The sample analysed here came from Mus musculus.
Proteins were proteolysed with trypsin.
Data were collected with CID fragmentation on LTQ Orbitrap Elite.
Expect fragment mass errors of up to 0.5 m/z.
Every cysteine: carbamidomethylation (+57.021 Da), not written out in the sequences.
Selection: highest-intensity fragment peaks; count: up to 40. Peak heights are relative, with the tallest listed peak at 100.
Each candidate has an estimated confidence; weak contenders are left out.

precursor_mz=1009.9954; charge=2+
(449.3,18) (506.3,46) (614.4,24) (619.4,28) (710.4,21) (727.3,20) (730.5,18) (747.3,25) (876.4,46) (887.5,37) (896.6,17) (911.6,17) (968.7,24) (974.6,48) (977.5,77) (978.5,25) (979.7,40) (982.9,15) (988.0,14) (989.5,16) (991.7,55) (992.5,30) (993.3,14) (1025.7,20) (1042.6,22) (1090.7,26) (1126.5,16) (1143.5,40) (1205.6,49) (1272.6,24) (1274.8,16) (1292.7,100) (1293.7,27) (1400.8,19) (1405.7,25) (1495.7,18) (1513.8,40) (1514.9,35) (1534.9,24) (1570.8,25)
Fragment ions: none
Ranking: no confident match